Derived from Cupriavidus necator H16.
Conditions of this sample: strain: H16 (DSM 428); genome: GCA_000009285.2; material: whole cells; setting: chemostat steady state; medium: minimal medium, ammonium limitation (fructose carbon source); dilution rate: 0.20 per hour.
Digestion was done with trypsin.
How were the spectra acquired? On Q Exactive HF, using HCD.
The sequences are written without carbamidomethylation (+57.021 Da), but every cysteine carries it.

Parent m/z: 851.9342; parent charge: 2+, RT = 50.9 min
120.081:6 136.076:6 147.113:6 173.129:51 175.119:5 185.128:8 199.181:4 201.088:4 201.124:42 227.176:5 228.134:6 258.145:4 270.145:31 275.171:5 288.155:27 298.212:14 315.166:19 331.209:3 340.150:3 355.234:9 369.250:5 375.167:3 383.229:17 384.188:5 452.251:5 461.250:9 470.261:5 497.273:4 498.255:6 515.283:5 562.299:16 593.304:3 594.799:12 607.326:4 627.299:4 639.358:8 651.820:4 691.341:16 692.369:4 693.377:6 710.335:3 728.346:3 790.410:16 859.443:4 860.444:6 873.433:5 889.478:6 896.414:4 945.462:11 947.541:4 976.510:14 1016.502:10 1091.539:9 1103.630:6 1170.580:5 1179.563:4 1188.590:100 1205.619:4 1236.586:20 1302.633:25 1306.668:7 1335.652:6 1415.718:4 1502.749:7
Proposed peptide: SISLNPDSVVETWQK
Certainty: 99%
Explained intensity: 69%
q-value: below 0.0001
Source protein: Phosphoenolpyruvate synthase (ppsA, Q0KA33)
Position in protein: 777-791
Organism: Cupriavidus necator
Residues whose order the peaks leave open: S1-I2
Marked peaks:
m/z 147.113: y1
m/z 173.129: a2
m/z 201.124: b2
m/z 228.134: internal LN
m/z 258.145: y2-NH3
m/z 270.145: b3-H2O
m/z 275.171: y2
m/z 288.155: b3
m/z 315.166: internal SLN
m/z 383.229: b4-H2O
m/z 461.250: y3
m/z 497.273: b5-H2O
m/z 498.255: b5-NH3
m/z 515.283: b5
m/z 562.299: y4
m/z 594.799: y10++
m/z 627.299: internal PDSVVE
m/z 651.820: y11++
m/z 691.341: y5
m/z 710.335: b7-NH3
m/z 790.410: y6
m/z 889.478: y7
m/z 976.510: y8
m/z 1091.539: y9
m/z 1170.580: y10-H2O
m/z 1188.590: y10
m/z 1302.633: y11
m/z 1415.718: y12
m/z 1502.749: y13
Probable co-eluting peptide: ILAAVGYAGVDDLDVGR (2+), giving y1 175.119, b2 227.176, b3 298.212, y3 331.209, b4 369.250, y9 945.462, y10 1016.502, y11 1179.563, y12 1236.586, y13 1335.652